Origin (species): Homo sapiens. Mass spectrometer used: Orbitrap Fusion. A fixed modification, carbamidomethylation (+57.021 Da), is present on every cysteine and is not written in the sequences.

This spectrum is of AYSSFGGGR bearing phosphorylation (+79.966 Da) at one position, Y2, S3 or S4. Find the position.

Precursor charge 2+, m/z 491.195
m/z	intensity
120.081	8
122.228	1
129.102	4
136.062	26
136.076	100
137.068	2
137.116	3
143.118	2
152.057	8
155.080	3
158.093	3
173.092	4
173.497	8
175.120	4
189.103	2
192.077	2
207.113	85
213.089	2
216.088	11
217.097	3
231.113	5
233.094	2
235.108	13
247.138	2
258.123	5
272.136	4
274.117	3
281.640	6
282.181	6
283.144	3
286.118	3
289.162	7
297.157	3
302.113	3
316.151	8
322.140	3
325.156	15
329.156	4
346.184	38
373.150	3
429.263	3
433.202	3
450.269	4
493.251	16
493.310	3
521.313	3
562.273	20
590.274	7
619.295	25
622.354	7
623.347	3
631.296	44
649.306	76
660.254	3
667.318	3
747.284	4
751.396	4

Checked against b3 at 322.140 and y6 at 660.254: S4 fits, no fit for S3. It is S4, and not Y2, that fits b2 at 235.108, b3 at 322.140 and y7 at 747.284. The peptide is AYSS(ph)FGGGR; the site is S4.

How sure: 0.99
What each peak is: immonium F (120.081) | immonium Y (136.076) | y1-NH3 (158.093) | y1 (175.120) | a2 (207.113) | b2-H2O (217.097) | b2 (235.108) | y3-NH3 (272.136) | y6-H3PO4²⁺ (281.640) | y3 (289.162) | b3 (322.140) | y7-H3PO4²⁺ (325.156) | y4-NH3 (329.156) | y4 (346.184) | y5 (493.251) | y6-H3PO4 (562.273) | y7-H3PO4 (649.306) | y6 (660.254) | y7 (747.284)